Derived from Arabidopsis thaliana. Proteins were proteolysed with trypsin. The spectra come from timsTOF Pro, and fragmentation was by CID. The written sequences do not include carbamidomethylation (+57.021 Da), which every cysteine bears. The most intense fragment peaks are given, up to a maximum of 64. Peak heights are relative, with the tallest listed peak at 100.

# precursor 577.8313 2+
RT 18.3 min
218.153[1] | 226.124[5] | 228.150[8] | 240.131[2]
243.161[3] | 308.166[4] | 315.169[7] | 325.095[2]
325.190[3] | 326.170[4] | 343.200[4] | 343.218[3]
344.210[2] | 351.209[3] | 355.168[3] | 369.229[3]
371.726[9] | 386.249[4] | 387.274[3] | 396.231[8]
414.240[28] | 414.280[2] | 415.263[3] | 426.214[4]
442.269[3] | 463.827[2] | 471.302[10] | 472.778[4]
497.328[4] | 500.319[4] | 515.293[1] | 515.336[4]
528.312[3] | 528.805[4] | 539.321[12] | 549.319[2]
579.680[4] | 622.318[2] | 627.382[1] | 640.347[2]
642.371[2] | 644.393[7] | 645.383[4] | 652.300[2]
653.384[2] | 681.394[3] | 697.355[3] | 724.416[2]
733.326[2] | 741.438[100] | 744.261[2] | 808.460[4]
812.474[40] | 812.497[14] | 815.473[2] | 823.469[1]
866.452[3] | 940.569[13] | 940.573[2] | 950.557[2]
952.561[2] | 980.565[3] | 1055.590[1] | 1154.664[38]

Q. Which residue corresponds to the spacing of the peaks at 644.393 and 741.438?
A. Measured gap 97.045 versus residue mass 97.053: a match to proline (P).

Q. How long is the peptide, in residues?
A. Length: 10 residues.

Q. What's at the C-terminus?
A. Arginine, R.

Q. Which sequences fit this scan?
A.
1. VDKAPEQVLR, probability 0.99

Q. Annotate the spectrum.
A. 387.274 y3; 515.336 y4; 644.393 y5; 741.438 y6; 812.474 y7; 940.569 y8; 1055.590 y9; 528.312 y9 2+; 343.200 b3; 414.240 b4; 640.347 b6; 980.565 b9; 497.328 y4-H2O; 724.416 y6-NH3; 325.190 b3-H2O; 326.170 b3-NH3; 396.231 b4-H2O; 622.318 b6-H2O; 952.561 a9; 1154.664 p; 315.169 DKA internal; 355.168 PEQ internal